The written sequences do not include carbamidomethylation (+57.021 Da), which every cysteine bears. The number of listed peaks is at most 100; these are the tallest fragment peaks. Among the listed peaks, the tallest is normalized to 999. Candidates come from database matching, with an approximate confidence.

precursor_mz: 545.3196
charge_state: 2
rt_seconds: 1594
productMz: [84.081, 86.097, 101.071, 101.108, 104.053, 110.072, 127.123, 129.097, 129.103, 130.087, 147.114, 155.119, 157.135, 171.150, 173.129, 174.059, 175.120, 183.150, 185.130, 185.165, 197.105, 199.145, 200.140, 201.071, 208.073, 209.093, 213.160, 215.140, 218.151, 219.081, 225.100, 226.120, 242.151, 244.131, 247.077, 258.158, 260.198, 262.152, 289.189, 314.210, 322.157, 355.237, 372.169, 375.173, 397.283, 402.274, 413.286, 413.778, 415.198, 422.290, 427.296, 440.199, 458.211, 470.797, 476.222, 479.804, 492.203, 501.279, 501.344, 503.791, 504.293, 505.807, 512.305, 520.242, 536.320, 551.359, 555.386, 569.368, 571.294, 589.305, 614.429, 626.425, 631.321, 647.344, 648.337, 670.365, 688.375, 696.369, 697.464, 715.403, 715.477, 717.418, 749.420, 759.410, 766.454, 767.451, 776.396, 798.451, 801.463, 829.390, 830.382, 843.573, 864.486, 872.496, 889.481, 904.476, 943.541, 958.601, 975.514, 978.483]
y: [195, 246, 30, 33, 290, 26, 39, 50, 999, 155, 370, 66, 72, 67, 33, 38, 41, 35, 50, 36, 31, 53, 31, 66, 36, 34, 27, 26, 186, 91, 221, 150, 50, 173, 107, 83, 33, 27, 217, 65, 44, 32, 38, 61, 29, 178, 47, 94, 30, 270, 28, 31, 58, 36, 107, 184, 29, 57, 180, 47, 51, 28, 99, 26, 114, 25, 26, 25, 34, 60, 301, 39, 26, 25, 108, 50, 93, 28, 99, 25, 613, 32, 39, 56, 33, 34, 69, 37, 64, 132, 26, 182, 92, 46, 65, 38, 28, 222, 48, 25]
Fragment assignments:
* 147.114 = y1 +K
* 218.151 = y2 +A
* 289.189 = y3 +A
* 402.274 = y4 +I
* 501.344 = y5 +V
* 614.429 = y6 +I
* 715.477 = y7 +T
* 843.573 = y8 +K
* 422.290 = y8^2+
* 958.601 = y9 +D
* 479.804 = y9^2+
* 247.077 = b2 +MD
* 375.173 = b3 +K
* 476.222 = b4 +T
* 589.305 = b5 +I
* 688.375 = b6 +V
* 801.463 = b7 +I
* 872.496 = b8 +A
* 943.541 = b9 +A
* 129.103 = y1-H2O
* 130.087 = y1-NH3
* 200.140 = y2-H2O
* 697.464 = y7-H2O
* 413.286 = y8-H2O^2+
* 413.778 = y8-NH3^2+
* 470.797 = y9-H2O^2+
* 458.211 = b4-H2O
* 571.294 = b5-H2O
* 670.365 = b6-H2O
* 219.081 = a2
* 536.320 = p-H2O^2+
* 157.135 = internal IA-CO
* 185.130 = internal IA
* 185.165 = internal IV-CO
* 213.160 = internal IV
* 215.140 = internal TI
* 244.131 = internal DK
* 314.210 = internal TIV
* 355.237 = internal VIAA
* 397.283 = internal IVIA
* 427.296 = internal TIVI
* 84.081 = imm(K-NH3)
* 86.097 = imm(L/I)
* 101.108 = imm(K)
* 104.053 = imm(M)
ID: MDKTIVIAAK, 0.99
Calculated mass: 1088.6264 Da | Backbone bonds with an ion: 9 of 9 | Source protein: Small ribosomal subunit protein uS17 (rpsQ, A0A0H5B2S8) | Position in protein: 22-31 | Species: Prevotella intermedia | Measured neutral mass: 1088.625 Da | Order not shown by the fragments: none

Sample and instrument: Species: Prevotella intermedia ATCC 25611 = DSM 20706. The proteins had been digested by trypsin. Mass spectrometer: Orbitrap Fusion Lumos.